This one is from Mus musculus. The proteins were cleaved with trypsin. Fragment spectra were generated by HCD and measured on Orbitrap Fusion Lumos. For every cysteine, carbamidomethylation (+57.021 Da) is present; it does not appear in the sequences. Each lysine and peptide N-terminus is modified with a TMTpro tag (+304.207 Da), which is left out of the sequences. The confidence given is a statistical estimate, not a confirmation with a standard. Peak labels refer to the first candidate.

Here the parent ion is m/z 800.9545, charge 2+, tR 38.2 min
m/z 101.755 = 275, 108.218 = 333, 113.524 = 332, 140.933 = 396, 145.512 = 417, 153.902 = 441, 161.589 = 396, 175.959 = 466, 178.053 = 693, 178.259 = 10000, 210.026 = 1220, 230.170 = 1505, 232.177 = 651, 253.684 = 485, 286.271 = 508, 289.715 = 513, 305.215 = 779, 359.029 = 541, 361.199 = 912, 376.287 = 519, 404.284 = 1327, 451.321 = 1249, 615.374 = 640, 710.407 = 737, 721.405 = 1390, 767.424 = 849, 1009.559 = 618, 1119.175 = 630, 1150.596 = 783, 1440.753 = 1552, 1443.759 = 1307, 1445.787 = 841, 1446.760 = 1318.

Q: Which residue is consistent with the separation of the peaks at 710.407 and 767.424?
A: The gap equals 57.017 and corresponds to glycine (G), which has a residue mass of 57.021.

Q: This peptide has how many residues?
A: It contains 10 residues.

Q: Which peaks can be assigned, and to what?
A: 451.321 -> y1, 710.407 -> y4, 767.424 -> y5, 1009.559 -> y7, 404.284 -> b1, 721.405 -> b4, 1150.596 -> b9, 376.287 -> a1, 305.215 -> tag ion

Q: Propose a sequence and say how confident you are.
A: VSTELGSGDK
How sure: 0.99
Close rivals: none close

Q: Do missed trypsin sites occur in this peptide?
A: Missed cleavages: none.

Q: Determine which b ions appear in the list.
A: b1, b4 and b9.

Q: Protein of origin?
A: Protein LZIC (Lzic, Q8K3C3), residues 167 to 176.

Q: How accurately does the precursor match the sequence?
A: The computed m/z is 800.9555; the error is therefore -1.3 ppm.